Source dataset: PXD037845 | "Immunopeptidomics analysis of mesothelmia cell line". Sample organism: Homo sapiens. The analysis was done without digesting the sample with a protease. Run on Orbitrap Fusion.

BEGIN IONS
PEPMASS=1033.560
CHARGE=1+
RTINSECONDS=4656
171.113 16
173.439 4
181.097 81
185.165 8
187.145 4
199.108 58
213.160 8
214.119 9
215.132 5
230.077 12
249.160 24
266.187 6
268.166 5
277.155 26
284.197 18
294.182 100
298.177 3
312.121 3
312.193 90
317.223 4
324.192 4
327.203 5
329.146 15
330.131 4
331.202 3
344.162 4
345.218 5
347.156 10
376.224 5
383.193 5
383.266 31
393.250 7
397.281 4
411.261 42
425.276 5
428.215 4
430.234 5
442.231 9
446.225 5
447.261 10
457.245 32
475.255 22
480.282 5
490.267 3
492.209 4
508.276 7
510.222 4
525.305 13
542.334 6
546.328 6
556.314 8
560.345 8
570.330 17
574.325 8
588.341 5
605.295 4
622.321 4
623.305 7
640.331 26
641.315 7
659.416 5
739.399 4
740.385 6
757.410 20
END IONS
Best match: YLPTIVNDV, 99%
Monoisotopic mass: 1032.5492 Da; Intensity explained: 23%; Bonds covered: 4 of 8; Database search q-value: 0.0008; Protein's organism: Homo sapiens; Order not fixed by the main ion series: Y1-L2, P3-T4, N7-V9
Interpreted peaks:
  457.245 b4-H2O
  277.155 b2
  249.160 a2
  475.255 b4
  757.410 y7
  570.330 b5-H2O
  329.146 y3-H2O
  347.156 y3
  447.261 a4
  560.345 a5
  740.385 y7-NH3
  588.341 b5
  446.225 y4
  739.399 y7-H2O
  428.215 y4-H2O